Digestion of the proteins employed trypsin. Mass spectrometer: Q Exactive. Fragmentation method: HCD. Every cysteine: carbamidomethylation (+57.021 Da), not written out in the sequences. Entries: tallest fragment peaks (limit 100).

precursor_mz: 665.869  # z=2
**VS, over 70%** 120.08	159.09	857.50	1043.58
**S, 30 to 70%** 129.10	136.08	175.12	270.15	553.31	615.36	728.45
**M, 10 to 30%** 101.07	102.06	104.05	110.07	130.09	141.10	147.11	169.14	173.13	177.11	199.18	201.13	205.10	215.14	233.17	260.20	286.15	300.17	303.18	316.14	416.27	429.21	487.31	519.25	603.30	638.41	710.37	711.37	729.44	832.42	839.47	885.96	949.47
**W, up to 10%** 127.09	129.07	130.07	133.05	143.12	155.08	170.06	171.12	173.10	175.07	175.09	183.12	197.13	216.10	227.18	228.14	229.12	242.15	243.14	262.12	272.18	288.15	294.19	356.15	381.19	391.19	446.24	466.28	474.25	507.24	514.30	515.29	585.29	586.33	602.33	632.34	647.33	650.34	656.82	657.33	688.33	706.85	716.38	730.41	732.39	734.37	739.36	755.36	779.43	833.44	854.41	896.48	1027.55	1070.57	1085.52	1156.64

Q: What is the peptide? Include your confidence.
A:
#1 SSLWELQALQR [very strong]

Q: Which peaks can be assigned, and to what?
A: 175.12 is y1; 303.18 is y2; 416.27 is y3; 487.31 is y4; 615.36 is y5; 728.45 is y6; 857.50 is y7; 1043.58 is y8; 175.07 is b2; 474.25 is b4; 716.38 is b6; 286.15 is y2-NH3; 270.15 is b3-H2O; 101.07 is Q immonium; 102.06 is E immonium; 159.09 is W immonium